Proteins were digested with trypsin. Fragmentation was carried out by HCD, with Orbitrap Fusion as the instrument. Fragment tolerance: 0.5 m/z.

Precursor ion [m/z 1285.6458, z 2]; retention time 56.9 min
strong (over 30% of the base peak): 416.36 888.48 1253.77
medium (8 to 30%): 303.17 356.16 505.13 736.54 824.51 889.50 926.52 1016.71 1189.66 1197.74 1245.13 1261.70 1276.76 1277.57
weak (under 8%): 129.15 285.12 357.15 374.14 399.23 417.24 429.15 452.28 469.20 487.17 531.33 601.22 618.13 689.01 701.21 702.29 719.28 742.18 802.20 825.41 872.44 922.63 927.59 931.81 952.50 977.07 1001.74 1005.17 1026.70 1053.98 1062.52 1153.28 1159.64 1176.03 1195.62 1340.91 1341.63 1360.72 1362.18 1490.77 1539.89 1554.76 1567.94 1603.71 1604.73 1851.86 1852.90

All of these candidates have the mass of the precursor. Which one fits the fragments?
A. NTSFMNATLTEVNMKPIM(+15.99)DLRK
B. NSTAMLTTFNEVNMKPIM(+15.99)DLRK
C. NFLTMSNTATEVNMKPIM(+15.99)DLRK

B.

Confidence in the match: 0.98
Fragment ions:
- y3, 416.36
- y4, 531.33
- y7, 888.48
- y8, 1016.71
- y10, 1261.70
- y11, 1360.72
- y13, 1603.71
- y15, 1851.86
- y15²⁺, 926.52
- y16²⁺, 977.07
- b4, 374.14
- b5, 505.13
- b6, 618.13
- b7, 719.28
- b14, 1554.76
- y1-H2O, 129.15
- y3-NH3, 399.23
- y12-H2O²⁺, 736.54
- b4-H2O, 356.16
- b5-H2O, 487.17
- b6-NH3, 601.22
- b7-H2O, 701.21
- b7-NH3, 702.29
- y2 or b3, 303.17
- p-H2O²⁺, 1276.76
- y3 13C, 417.24
- y7 13C, 889.50
- y13 13C, 1604.73
- y15 13C, 1852.90